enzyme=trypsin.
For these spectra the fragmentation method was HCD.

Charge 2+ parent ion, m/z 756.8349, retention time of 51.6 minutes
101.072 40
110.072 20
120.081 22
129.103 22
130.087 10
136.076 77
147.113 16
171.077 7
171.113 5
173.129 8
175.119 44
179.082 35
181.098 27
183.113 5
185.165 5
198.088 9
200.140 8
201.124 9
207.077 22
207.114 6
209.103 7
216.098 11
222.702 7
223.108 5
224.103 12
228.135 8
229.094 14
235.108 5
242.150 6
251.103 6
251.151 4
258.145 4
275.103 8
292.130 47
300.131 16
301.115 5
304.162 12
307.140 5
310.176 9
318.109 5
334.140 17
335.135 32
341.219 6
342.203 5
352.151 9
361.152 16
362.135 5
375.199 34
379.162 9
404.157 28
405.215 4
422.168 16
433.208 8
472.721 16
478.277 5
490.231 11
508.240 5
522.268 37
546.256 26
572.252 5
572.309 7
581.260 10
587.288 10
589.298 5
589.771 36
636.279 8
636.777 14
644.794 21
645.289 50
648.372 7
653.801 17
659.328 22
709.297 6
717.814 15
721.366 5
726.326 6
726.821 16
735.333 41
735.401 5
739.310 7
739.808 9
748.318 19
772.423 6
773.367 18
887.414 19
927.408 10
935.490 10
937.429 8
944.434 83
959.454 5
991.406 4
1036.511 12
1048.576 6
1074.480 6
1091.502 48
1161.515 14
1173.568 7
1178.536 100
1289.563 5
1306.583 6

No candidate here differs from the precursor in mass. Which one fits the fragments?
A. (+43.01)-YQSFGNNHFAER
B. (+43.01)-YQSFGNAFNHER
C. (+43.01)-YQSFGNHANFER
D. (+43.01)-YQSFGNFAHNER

Selected: A, (+43.01)-YQSFGNNHFAER.

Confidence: firm
Ion assignments: 1178.536 is y10 | 944.434 is y8 | 136.076 is imm Y | 645.289 is y11-17(2+) | 1091.502 is y9 | 292.130 is int(SFG) | 175.119 is y1 | 101.072 is imm Q | 522.268 is y4 | 589.771 is y10(2+) | 179.082 is a1 | 375.199 is y3 | 335.135 is b2 | 404.157 is b3-18 | 546.256 is y9(2+) | 659.328 is y5 | 120.081 is imm F | 207.077 is b1 | 644.794 is y11-18(2+) | 110.072 is imm H | 887.414 is y7 | 748.318 is parent-17(2+) | 773.367 is y6 | 653.801 is y11(2+) | 422.168 is b3 | 472.721 is y8(2+) | 1161.515 is y10-17 | 229.094 is int(NN) | 304.162 is y2 | 216.098 is int(QS) | 927.408 is y8-17 | 581.260 is y10-17(2+) | 198.088 is int(QS-18) | 1306.583 is y11 | 207.114 is int(SF-28) | 1074.480 is y9-17 | 318.109 is b2-17 | 1289.563 is y11-17 | 307.140 is a2 | 235.108 is int(SF) | 991.406 is b8